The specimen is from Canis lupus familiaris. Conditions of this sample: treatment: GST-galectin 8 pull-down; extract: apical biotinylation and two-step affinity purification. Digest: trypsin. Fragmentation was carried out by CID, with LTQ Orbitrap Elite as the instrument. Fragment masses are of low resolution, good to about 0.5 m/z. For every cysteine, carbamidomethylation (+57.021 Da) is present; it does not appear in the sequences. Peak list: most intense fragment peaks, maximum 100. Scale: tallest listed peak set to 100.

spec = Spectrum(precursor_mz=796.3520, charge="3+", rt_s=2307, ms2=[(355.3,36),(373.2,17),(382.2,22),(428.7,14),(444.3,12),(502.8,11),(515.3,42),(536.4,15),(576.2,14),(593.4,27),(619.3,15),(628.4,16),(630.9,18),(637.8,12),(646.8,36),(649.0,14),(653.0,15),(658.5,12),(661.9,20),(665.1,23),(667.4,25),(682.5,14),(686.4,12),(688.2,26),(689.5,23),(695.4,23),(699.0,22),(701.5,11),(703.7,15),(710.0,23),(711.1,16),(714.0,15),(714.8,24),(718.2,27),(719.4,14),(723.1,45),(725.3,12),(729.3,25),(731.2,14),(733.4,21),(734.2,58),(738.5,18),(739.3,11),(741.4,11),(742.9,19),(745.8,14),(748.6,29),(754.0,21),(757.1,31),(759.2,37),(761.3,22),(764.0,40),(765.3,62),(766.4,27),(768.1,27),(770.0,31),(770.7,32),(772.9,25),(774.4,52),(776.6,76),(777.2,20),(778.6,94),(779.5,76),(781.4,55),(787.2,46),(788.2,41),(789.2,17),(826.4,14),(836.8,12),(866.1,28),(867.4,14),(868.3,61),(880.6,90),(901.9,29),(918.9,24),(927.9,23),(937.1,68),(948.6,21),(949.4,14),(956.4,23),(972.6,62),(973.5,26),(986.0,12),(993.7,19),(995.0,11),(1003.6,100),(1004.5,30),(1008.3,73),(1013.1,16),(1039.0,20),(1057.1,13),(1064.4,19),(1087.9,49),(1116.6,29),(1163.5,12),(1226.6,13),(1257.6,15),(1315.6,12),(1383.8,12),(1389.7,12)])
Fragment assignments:
mz,ion
373.2,y3
444.3,y4
515.3,y5
628.4,y6
956.4,y9
1116.6,y10
761.3,y13^2
1003.6,y17^2
1039.0,y18^2
1087.9,y19^2
382.2,b5
880.6,b16^2
937.1,b17^2
972.6,b18^2
1008.3,b19^2
Suggested sequence: AAAPAPEEEM(ox)D(me)ECEQALAAEPK
Est. probability: 20%
Could also be: AAAPAPEEEM(ox)DE(me)CEQALAAEPK (15%)